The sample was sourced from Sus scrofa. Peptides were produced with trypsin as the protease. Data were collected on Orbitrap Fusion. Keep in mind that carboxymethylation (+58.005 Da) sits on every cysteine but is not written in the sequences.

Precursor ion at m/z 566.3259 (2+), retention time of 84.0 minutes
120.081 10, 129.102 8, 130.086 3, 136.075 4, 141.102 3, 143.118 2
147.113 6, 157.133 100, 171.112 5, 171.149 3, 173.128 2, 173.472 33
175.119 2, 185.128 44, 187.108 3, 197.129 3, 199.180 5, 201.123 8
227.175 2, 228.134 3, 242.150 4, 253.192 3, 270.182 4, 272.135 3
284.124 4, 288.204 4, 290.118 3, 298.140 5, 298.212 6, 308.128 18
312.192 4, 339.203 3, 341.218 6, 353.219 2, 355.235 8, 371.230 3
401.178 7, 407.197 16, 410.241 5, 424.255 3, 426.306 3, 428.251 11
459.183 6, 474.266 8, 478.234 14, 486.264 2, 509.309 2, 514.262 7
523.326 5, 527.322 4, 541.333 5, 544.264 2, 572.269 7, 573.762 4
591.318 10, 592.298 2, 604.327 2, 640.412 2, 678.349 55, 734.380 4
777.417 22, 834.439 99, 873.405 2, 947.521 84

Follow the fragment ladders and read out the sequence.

The 2+ precursor at m/z 566.3259 corresponds to a neutral mass of 1130.637 Da.

The y series is read from the C-terminus and starts from water plus a proton (19.018):
y1 147.113: +128.095 = K
y2 308.128: +161.015 = C(+58.01)
y3 407.197: +99.069 = V
y4 478.234: +71.037 = A
y5 591.318: +113.084 = L/I
y6 678.349: +87.031 = S
y7 777.417: +99.068 = V
y8 834.439: +57.022 = G
y9 947.521: +113.082 = L/I
MH+ minus the last y ion: 184.12 = a gap (could be A + L/I, in either order)

b series, read from the N-terminus, starting from a proton (1.007):
b2 185.128: +184.121 = a gap (could be A + L/I, in either order)
b3 298.212: +113.084 = L/I
b4 355.235: +57.023 = G
b? 541.333: +186.098 = a gap (could be W, or S + V, in either order)

That gives <gap 184.121>LGVSLAVCK; these steps do not settle the rest. I and L are not distinguished.

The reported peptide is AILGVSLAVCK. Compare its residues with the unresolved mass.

184.121: AI, 184.121 by calculation
The peptide's calculated mass is 1130.637 Da.

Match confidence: almost certain
Fragment matches:
147.11 y1
308.13 y2
407.20 y3
478.23 y4
591.32 y5
678.35 y6
777.42 y7
834.44 y8
947.52 y9
474.27 y9 2+
185.13 b2
298.21 b3
355.24 b4
541.33 b6
129.10 y1-H2O
130.09 y1-NH3
290.12 y2-H2O
523.33 b6-H2O
157.13 a2
143.12 internal LG-CO
171.11 internal LG
173.13 internal SL-CO
187.11 internal VS
199.18 internal IL-CO
201.12 internal SL
227.18 internal IL
270.18 internal LGV
371.23 internal VSLA